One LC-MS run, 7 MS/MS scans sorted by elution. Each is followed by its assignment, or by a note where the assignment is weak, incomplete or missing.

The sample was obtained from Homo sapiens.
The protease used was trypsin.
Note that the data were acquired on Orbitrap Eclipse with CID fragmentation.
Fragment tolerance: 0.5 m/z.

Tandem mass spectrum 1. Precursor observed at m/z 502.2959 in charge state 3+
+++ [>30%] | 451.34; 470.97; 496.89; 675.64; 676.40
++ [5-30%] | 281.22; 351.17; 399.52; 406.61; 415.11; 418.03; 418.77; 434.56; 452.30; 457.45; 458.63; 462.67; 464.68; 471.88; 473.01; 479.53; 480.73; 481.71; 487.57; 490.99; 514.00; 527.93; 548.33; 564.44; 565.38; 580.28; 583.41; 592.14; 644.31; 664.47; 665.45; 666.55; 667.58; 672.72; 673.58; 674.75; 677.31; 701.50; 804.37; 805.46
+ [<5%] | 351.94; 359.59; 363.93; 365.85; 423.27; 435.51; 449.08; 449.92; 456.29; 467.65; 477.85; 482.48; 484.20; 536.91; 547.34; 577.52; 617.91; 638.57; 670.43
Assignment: [TMTpro]-QNEQHIK[TMTpro]
Reliability: almost certain, 98%
Other possibilities: nothing close
Modified residues: a TMTpro tag on the N-terminus and a TMTpro tag on K7
Error: +0.3 ppm
Peak annotations: 451.34 -> y1, 452.30 -> y1+i, 470.97 -> b5^2 or y5-H2O^2, 527.93 -> b6^2 or y6-H2O^2, 547.34 -> b2, 564.44 -> y2, 565.38 -> y2+i, 701.50 -> y3, 804.37 -> b4, 805.46 -> b4+i

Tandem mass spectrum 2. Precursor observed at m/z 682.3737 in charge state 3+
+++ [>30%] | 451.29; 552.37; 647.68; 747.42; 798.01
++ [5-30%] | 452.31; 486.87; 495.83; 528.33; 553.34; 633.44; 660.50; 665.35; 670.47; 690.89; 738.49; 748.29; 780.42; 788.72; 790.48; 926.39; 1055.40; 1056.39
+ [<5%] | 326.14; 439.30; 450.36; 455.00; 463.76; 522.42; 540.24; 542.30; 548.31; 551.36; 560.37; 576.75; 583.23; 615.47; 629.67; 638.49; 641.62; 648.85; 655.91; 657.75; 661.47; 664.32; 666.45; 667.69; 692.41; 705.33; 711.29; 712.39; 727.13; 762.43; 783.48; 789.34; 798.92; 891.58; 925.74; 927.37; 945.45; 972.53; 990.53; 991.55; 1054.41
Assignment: [TMTpro]-DYQSQEPLDLTK[TMTpro]
Reliability: almost certain, 99%
Other possibilities: nothing close
Modified residues: a TMTpro tag on the N-terminus and a TMTpro tag on K12
Error: +0.9 ppm
Peak annotations: 451.29 -> y1, 452.31 -> y1+i, 486.87 -> y6-H2O^2, 495.83 -> y6^2, 528.33 -> b6^2, 552.37 -> y2, 553.34 -> y2+i, 560.37 -> y7^2, 576.75 -> b7^2, 633.44 -> b8^2, 665.35 -> y3, 666.45 -> y3+i, 690.89 -> b9^2, 711.29 -> b3, 712.39 -> b3+i, 747.42 -> b10^2, 762.43 -> y4-H2O, 780.42 -> y4, 798.01 -> b11^2, 926.39 -> b5, 927.37 -> b5+i, 972.53 -> y6-H2O, 990.53 -> y6, 991.55 -> y6+i, 1055.40 -> b6, 1056.39 -> b6+i

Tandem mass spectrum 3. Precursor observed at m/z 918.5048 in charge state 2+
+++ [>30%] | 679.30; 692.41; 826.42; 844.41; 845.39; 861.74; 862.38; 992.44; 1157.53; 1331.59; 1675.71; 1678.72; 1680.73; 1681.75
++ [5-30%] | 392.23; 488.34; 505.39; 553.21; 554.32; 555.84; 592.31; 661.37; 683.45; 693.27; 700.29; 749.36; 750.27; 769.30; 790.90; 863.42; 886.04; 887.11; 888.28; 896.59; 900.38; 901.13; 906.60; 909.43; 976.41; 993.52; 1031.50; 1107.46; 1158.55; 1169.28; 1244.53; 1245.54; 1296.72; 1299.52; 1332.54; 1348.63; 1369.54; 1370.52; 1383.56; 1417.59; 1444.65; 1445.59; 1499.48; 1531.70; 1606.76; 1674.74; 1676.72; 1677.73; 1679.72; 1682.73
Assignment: [TMTpro]-SLSSPTDNLELSLR
Reliability: highly likely, 90%
Other possibilities: nothing close
Modified residues: a TMTpro tag on the N-terminus
Error: -0.6 ppm
Peak annotations: 392.23 -> b1, 488.34 -> y4, 505.39 -> b2, 592.31 -> b3, 661.37 -> b4-H2O, 679.30 -> b4, 844.41 -> y7, 845.39 -> y7+i, 909.43 -> precursor-H2O^2, 992.44 -> b7, 993.52 -> b7+i, 1157.53 -> y10, 1158.55 -> y10+i, 1244.53 -> y11, 1245.54 -> y11+i, 1331.59 -> y12, 1332.54 -> y12+i, 1348.63 -> b10, 1444.65 -> y13, 1445.59 -> y13+i, 1531.70 -> b12-NH3

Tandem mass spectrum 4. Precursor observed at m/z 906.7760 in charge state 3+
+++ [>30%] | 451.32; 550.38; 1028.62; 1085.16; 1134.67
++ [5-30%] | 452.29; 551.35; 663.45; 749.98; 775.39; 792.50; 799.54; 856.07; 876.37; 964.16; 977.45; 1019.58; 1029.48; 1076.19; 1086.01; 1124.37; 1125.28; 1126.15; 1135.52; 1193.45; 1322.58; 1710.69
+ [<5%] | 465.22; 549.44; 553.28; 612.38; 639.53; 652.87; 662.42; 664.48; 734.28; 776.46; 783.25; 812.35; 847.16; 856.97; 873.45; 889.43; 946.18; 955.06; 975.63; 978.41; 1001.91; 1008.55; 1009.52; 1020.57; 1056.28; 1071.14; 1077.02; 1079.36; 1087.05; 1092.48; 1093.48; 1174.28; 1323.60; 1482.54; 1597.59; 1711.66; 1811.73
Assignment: [TMTpro]-C[Carbamidomethyl]FYTTDTEC[Carbamidomethyl]DLTDEIVK[TMTpro]
Reliability: almost certain, 99%
Other possibilities: nothing close
Modified residues: a TMTpro tag on the N-terminus, carbamidomethylation on C1, carbamidomethylation on C9 and a TMTpro tag on K17
Error: +0.0 ppm
Peak annotations: 451.32 -> y1, 452.29 -> y1+i, 465.22 -> b1, 550.38 -> y2, 551.35 -> y2+i, 612.38 -> b2, 652.87 -> b8-H2O^2, 663.45 -> y3, 664.48 -> y3+i, 775.39 -> b3, 776.46 -> b3+i, 792.50 -> y4, 799.54 -> b10^2, 856.07 -> b11^2, 876.37 -> b4, 889.43 -> y5-H2O, 955.06 -> b13-H2O^2, 977.45 -> b5, 978.41 -> b5+i, 1008.55 -> y6, 1009.52 -> y6+i, 1019.58 -> b14-H2O^2, 1028.62 -> b14^2, 1076.19 -> b15-H2O^2, 1085.16 -> b15^2, 1092.48 -> b6, 1093.48 -> b6+i, 1134.67 -> b16^2, 1193.45 -> b7, 1322.58 -> b8, 1323.60 -> b8+i, 1482.54 -> b9, 1597.59 -> b10, 1710.69 -> b11, 1711.66 -> b11+i, 1811.73 -> b12

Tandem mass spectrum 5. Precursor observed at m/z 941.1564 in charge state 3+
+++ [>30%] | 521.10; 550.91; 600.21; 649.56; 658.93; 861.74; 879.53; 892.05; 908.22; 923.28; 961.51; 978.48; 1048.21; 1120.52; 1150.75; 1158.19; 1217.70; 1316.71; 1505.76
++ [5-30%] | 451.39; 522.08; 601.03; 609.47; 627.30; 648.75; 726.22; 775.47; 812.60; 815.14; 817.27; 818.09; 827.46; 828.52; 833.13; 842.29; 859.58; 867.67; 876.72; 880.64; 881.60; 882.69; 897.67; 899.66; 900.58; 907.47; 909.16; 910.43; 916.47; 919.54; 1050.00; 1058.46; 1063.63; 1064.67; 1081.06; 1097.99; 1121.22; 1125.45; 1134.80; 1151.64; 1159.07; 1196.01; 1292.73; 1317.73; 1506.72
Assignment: [TMTpro]-GGGEVEALTVVPQGQQGLAVFTSESG
Reliability: about even, 60%
Other possibilities: something else [about even, 40%]
Peak annotations: 627.30 -> y6, 726.22 -> y7, 910.43 -> y9, 1097.99 -> b20^2, 1217.70 -> b10, 1316.71 -> b11, 1317.73 -> b11+i, 1505.76 -> y15, 1506.72 -> y15+i

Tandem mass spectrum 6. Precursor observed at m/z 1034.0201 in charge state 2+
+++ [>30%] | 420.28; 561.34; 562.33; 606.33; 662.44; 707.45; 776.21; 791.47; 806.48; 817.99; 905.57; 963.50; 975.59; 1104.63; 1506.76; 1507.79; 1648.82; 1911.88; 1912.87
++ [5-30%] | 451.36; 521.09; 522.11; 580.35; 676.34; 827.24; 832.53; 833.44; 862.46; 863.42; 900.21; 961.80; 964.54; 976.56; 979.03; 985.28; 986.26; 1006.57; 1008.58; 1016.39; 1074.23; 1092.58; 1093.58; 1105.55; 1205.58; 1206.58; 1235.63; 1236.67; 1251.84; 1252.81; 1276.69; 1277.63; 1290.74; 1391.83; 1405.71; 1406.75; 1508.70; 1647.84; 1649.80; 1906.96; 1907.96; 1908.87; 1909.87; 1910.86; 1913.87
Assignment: [TMTpro]-DLEEALEMGVDWSLR
Reliability: almost certain, 99%
Other possibilities: nothing close
Modified residues: a TMTpro tag on the N-terminus
Error: -2.8 ppm
Peak annotations: 420.28 -> b1, 561.34 -> y4, 562.33 -> y4+i, 662.44 -> b3, 676.34 -> y5, 791.47 -> b4, 832.53 -> y7, 862.46 -> b5, 863.42 -> b5+i, 963.50 -> y8, 964.54 -> y8+i, 975.59 -> b6, 976.56 -> b6+i, 1092.58 -> y9, 1104.63 -> b7, 1105.55 -> b7+i, 1205.58 -> y10, 1206.58 -> y10+i, 1235.63 -> b8, 1236.67 -> b8+i, 1276.69 -> y11, 1391.83 -> b10, 1405.71 -> y12, 1506.76 -> b11, 1507.79 -> b11+i, 1647.84 -> y14

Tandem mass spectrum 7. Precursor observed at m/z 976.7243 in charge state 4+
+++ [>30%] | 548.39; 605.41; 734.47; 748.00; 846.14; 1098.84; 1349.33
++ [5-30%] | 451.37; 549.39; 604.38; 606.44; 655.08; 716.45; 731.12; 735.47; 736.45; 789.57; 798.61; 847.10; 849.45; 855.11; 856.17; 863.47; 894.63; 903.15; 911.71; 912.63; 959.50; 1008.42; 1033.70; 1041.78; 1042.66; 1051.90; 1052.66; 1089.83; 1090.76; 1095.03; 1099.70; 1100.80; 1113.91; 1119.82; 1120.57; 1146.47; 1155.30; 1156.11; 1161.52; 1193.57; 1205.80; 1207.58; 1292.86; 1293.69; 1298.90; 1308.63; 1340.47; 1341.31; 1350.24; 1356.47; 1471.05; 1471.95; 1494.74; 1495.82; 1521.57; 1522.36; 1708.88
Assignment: [TMTpro]-ATDGSLQSEDWTLNMEIC[Carbamidomethyl]DIINETEEGPK[TMTpro]
Reliability: almost certain, 99%
Other possibilities: nothing close
Modified residues: a TMTpro tag on the N-terminus, carbamidomethylation on C18 and a TMTpro tag on K29
Error: -0.2 ppm
Peak annotations: 451.37 -> y1, 548.39 -> y2, 549.39 -> y2+i, 604.38 -> y8^2, 605.41 -> y3, 606.44 -> y3+i, 716.45 -> y4-H2O, 734.47 -> y4, 735.47 -> y4+i, 736.45 -> b5, 748.00 -> b11^2, 849.45 -> b6, 855.11 -> y12^2 or b13^2, 863.47 -> y5, 903.15 -> b14-H2O^2, 911.71 -> y13^2 or b14^2, 959.50 -> b7-H2O, 1041.78 -> y15^2, 1098.84 -> y16^2 or b17^2, 1155.30 -> y17^2, 1193.57 -> b9, 1205.80 -> y18^2, 1207.58 -> y8, 1292.86 -> b20^2, 1298.90 -> y19^2, 1308.63 -> b10, 1349.33 -> b21^2, 1356.47 -> y20^2, 1471.05 -> b23^2, 1494.74 -> b11, 1495.82 -> b11+i, 1521.57 -> b24^2, 1708.88 -> y12 or b13